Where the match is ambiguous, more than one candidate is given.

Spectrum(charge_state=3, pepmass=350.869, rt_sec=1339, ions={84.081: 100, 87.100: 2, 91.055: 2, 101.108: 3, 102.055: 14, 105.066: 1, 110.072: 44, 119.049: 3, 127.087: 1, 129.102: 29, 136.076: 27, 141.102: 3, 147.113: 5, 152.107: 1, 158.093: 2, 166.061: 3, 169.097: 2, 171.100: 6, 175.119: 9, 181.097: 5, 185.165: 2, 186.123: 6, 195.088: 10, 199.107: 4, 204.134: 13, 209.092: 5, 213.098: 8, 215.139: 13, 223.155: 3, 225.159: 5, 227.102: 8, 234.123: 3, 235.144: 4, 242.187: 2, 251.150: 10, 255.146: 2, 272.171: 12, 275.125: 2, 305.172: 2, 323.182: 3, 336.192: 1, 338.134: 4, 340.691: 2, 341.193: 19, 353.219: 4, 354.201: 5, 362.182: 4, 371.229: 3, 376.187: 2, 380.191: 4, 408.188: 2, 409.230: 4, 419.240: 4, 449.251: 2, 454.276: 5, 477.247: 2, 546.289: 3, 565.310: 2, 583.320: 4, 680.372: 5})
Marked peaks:
y1+ +K 147.11
y2+ +G 204.13
y3+ +H 341.19
y3++ 171.10
y4+ +L 454.28
y5+ +E 583.32
y6+ +P 680.37
y6++ 340.69
b2+ +KL 242.19
b3+ +E 371.23
y1-H2O+ 129.10
y2-H2O+ 186.12
y3-H2O+ 323.18
y5-H2O+ 565.31
b2-NH3+ 225.16
b3-H2O+ 353.22
b3-NH3+ 354.20
a1+ 101.11
int ELH-H2O 362.18
int ELH 380.19
int PELH 477.25
imm K-NH3 84.08
imm E 102.06
imm H 110.07
Matches:
  KLEPELHGK (0.99)
Modified residues: none
Calculated mass: 1049.5869 Da
Matched intensity: 63%
Backbone bonds with an ion: 7 of 8
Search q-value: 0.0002
Taxon: Saccharomyces cerevisiae
Measured neutral mass: 1049.585 Da
Peptide ends: one end was not made by the enzyme
Stretches of unproven order: K1-L2

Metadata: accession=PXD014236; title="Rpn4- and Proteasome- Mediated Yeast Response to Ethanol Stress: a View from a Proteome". The sample was sourced from Saccharomyces cerevisiae. Sample conditions: medium: YPD. Protein digestion was performed with trypsin. Spectra were acquired on Q Exactive HF.